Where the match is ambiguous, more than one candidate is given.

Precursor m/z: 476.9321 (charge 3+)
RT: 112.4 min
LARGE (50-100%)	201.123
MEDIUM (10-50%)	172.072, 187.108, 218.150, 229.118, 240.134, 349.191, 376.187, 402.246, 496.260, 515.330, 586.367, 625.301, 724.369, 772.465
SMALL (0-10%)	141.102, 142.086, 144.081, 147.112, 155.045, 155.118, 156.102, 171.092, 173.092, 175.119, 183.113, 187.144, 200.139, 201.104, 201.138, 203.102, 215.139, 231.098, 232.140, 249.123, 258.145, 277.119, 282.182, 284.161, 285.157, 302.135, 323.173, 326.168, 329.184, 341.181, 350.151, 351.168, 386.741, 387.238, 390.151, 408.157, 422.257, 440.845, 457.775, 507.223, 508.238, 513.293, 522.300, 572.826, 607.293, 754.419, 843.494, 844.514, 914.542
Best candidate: GNLTEAAK[Carboxymethyl]ALGIGR (0.75)
Observed mass: 1427.774 Da
Identified fragments: 586.37 y6, 402.25 y4, 172.07 b2, 515.33 y5, 772.47 y7, 513.29 y10-H2O++, 914.54 y9, 457.78 y9++, 302.14 int TEA, 155.05 b2-NH3, 175.12 y1, 522.30 y10++, 572.83 y11++, 232.14 y2, 422.26 y8++, 386.74 y7++, 329.18 int NLT, 285.16 b3

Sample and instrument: Experimental condition: organism: Bdellovibrio bacteriovorus; material: cells; extract: whole cell extract; method: Q Exactive, HCD, 120 min gradient. The digest was prepared with trypsin. Fragmentation used: HCD.